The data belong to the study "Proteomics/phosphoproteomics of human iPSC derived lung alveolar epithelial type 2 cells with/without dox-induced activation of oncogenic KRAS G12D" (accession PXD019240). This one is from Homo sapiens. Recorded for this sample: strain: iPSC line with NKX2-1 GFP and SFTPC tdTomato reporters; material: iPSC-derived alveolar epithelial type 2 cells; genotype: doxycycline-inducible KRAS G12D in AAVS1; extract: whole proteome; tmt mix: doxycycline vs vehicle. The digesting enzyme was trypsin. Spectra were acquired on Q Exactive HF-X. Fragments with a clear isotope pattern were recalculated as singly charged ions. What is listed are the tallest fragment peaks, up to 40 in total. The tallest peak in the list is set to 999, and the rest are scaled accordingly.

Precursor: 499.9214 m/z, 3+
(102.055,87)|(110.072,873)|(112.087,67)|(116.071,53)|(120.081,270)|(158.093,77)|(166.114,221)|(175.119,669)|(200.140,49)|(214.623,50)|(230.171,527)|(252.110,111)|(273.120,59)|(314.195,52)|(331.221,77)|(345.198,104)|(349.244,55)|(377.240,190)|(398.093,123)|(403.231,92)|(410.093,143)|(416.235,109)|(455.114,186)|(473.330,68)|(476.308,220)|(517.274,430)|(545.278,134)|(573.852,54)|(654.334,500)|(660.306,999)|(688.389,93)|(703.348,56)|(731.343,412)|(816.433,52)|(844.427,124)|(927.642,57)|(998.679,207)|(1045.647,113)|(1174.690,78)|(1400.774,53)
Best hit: [+229.1629]-DAEDALHNLDR (prob. 0.99)
Mods: a TMT 6/10/11-plex tag on the N-terminus | Matched intensity: 69% | Bond coverage: 9 of 10 | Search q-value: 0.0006 | Organism: Homo sapiens
Explained peaks: y1 (175.119), y3 (403.231), y4 (517.274), y5 (654.334), b1 (345.198), b2 (416.235), b3 (545.278), b4 (660.306), b5 (731.343), b6 (844.427), y1-17 (158.093), y2-17 (273.120), a5 (703.348), a6 (816.433), HN internal (252.110), imm. E (102.055), imm. H (110.072), imm. R-17 (112.087), whole tag (230.171)